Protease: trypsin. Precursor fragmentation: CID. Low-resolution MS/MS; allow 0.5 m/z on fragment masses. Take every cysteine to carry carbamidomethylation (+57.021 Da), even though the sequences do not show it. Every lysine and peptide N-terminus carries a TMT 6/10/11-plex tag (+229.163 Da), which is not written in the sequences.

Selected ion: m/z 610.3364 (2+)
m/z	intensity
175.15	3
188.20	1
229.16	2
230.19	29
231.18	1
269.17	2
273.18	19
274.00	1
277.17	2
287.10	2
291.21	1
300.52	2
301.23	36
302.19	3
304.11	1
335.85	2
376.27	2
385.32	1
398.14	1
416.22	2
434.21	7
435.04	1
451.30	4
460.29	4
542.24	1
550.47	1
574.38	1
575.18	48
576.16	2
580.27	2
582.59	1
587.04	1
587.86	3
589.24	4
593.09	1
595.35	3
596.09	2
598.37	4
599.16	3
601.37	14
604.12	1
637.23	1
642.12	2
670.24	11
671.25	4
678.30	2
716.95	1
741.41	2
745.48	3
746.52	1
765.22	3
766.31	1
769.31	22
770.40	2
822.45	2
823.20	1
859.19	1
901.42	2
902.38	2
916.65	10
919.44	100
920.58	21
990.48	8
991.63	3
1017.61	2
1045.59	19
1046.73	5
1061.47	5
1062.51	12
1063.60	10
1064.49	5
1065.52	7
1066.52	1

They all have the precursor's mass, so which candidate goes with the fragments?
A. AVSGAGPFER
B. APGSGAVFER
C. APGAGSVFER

Select B (APGSGAVFER).

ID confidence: secure, 99%
Peaks accounted for: y1 (175.15); y3 (451.30); y6 (678.30); y8 (822.45); y9 (919.44); y9 2+ (460.29); b1 (301.23); b6 (670.24); b7 (769.31); b8 (916.65); b9 (1045.59); y2-NH3 (287.10); y3-NH3 (434.21); a1 (273.18); p-H2O 2+ (601.37); y3-NH3 isotope (435.04); b6 isotope (671.25); b7 isotope (770.40); y9 isotope (920.58); b9 isotope (1046.73)